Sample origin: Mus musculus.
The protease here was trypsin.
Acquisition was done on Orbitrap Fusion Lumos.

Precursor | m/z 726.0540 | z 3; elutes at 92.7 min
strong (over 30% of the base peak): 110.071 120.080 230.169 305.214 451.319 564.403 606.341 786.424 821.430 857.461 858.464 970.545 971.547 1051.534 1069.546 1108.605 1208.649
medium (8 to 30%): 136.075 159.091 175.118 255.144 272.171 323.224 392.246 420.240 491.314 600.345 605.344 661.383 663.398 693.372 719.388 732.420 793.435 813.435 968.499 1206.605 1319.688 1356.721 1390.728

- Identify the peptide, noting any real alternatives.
  - [TMTpro]-SVDSQFTHLAWINTPR [almost certain]

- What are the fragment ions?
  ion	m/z
imm H	110.071
imm F	120.080
imm W	159.091
y(1)	175.118
y(2)-NH3	255.144
y(2)	272.171
intact tag	305.214
b(1)	392.246
b(2)	491.314
y(5)	600.345
b(3)	606.341
b(4)	693.372
y(6)	786.424
a(5)	793.435
b(5)	821.430
y(7)	857.461
b(6)	968.499
y(8)	970.545
b(7)-H2O	1051.534
b(7)	1069.546
b(8)	1206.605
y(10)	1208.649
b(9)	1319.688
b(10)	1390.728

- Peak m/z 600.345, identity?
  The ion y(5) accounts for m/z 600.345: the last 5 residues (INTPR), charge 1+.